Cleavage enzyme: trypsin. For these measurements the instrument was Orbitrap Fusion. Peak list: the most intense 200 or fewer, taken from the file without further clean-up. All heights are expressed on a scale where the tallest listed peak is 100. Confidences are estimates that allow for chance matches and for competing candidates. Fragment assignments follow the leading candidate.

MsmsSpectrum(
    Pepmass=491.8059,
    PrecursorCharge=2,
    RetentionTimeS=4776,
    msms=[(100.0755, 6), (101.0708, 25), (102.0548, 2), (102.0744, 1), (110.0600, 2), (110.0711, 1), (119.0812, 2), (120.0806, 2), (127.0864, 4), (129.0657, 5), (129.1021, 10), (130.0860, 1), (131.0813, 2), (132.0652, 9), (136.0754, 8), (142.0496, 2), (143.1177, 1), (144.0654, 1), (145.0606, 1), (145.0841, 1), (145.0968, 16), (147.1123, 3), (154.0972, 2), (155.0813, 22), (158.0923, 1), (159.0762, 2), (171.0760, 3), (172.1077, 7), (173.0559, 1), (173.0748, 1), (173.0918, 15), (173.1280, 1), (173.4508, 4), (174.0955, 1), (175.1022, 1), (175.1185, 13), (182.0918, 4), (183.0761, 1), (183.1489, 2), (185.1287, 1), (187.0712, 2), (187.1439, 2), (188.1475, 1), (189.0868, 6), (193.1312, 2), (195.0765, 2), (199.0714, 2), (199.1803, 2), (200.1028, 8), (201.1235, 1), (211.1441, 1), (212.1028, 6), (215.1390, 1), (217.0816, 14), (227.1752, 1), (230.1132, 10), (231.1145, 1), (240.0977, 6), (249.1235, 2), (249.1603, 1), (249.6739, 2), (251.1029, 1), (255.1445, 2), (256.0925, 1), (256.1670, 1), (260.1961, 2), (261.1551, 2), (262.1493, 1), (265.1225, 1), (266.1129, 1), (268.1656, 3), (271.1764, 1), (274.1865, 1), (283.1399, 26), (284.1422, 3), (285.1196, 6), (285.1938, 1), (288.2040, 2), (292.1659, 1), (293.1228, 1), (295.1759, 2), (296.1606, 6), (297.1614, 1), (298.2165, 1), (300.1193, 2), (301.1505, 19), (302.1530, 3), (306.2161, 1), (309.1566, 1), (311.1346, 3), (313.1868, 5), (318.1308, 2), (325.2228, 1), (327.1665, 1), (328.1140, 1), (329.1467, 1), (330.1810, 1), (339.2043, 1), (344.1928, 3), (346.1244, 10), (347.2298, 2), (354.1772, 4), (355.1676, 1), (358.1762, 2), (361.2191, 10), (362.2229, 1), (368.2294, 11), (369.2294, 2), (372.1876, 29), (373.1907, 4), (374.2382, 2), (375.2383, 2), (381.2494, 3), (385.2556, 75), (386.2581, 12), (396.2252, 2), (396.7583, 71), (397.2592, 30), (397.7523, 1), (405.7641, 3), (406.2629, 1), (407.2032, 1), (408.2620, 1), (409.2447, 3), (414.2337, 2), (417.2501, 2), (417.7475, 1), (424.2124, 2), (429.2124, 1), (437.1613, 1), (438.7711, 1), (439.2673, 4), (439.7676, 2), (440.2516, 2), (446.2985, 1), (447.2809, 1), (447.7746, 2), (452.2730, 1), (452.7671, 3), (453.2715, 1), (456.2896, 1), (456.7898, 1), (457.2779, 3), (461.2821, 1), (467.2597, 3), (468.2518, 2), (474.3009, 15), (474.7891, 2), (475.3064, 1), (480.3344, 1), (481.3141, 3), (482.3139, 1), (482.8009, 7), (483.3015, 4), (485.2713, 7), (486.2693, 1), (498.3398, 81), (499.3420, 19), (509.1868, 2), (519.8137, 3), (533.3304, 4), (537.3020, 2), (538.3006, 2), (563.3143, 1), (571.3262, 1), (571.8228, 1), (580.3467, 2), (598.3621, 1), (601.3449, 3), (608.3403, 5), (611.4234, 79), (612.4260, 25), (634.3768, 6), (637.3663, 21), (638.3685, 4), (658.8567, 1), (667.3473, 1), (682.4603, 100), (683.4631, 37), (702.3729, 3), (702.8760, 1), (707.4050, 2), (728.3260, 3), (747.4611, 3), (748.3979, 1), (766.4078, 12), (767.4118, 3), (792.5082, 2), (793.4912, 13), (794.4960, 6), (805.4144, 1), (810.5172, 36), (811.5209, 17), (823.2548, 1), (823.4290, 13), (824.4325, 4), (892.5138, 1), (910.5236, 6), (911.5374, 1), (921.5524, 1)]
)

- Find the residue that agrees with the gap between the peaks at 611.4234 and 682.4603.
  Spacing 71.0369 -> alanine (A), residue mass 71.0371.

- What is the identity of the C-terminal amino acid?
  Arginine (R).

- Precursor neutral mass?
  Neutral mass: 981.597 Da; formula: (m/z − 1.00728) × 2.

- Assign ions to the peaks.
  175.12: y1, 288.20: y2, 385.26: y3, 498.34: y4, 249.67: y4^2+, 611.42: y5, 306.22: y5^2+, 682.46: y6, 810.52: y7, 405.76: y7^2+, 456.29: y8^2+, 173.09: b2, 301.15: b3, 372.19: b4, 485.27: b5, 158.09: y1-NH3, 271.18: y2-NH3, 368.23: y3-NH3, 481.31: y4-NH3, 793.49: y7-NH3, 447.28: y8-H2O^2+, 447.77: y8-NH3^2+, 155.08: b2-H2O, 283.14: b3-H2O, 354.18: b4-H2O, 467.26: b5-H2O, 580.35: b6-H2O, 145.10: a2, 344.19: a4, 457.28: a5, 482.80: precursor-H2O^2+, 172.11: int QA-CO, 183.15: int LP-CO, 185.13: int AI, 199.18: int IL-CO, 200.10: int QA, 211.14: int LP, 212.10: int TQ-H2O, 227.18: int IL, 230.11: int TQ, 313.19: int QAI, 414.23: int TQAI, 101.07: imm(Q), 102.07: imm(Q) isotope, 174.10: b2 isotope, 231.11: int TQ isotope, 284.14: b3-H2O isotope, 302.15: b3 isotope, 369.23: y3-NH3 isotope, 373.19: b4 isotope, 386.26: y3 isotope, 406.26: y7^2+ isotope, 456.79: y8^2+ isotope, 482.31: y4-NH3 isotope, 483.30: precursor-H2O^2+ isotope, 499.34: y4 isotope, 612.43: y5 isotope, 683.46: y6 isotope, 794.50: y7-NH3 isotope, 811.52: y7 isotope

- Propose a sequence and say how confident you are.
  ATQAILPLR
Est. probability: 99%

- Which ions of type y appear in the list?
  y1, y2, y3, y4, y5, y6, y7 and y8.